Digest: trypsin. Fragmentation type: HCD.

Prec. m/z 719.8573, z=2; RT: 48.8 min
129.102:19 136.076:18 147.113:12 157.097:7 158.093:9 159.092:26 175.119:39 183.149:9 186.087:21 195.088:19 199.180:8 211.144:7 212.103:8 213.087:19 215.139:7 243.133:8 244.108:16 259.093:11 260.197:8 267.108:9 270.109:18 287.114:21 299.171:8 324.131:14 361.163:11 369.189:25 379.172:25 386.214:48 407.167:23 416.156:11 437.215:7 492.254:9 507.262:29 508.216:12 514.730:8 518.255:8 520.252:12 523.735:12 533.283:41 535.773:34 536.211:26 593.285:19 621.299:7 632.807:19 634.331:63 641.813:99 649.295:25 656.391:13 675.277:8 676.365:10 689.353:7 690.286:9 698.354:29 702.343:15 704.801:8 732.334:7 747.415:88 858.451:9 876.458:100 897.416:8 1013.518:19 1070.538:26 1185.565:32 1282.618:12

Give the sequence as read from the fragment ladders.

Given a precursor m/z of 719.8573 and a charge of 2+, the neutral mass equals 1437.700 Da.

From the C-terminus, the y series, with water plus one proton (19.018) as its origin:
y1 175.119: +156.101 = R
y3 386.214: +211.095 = maybe N + P; order not shown
y4 533.283: +147.069 = F
y5 634.331: +101.048 = T
y6 747.415: +113.084 = L/I
y7 876.458: +129.043 = E
y8 1013.518: +137.060 = H
y9 1070.538: +57.020 = G
y10 1185.565: +115.027 = D
y11 1282.618: +97.053 = P
Subtract the last y ion from the whole peptide (MH+): 156.09 = maybe R, or G + V; order not shown

So far the sequence reads (156.09 Da)PDGHELTF(211.095 Da)R, with masses in place of the unread parts. L stands for leucine or isoleucine, which have the same mass.

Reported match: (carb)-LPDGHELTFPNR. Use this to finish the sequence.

The gap of 156.09 is (carb)-L, calculated 156.090.
The gap of 211.095 is PN, calculated 211.096.
The whole peptide comes to 1437.700 Da, against 1437.700 measured.

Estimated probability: 99%
Fragment assignments: a1 (129.102), b1 (157.097), y1-NH3 (158.093), y1 (175.119), internal GH (195.088), internal PN (212.103), internal PD (213.087), internal LT (215.139), internal EL (243.133), internal HE (267.108), internal PDG (270.109), internal GHE (324.131), y3-NH3 (369.189), y3 (386.214), internal PDGH (407.167), internal GHEL (437.215), y8++ (507.262), y4 (533.283), y9++ (535.773), internal PDGHE (536.211), y10++ (593.285), b11++ (632.807), y5 (634.331), y11++ (641.813), internal PDGHEL (649.295), y6 (747.415), y7-H2O (858.451), y7 (876.458), y8 (1013.518), y9 (1070.538), y10 (1185.565), y11 (1282.618)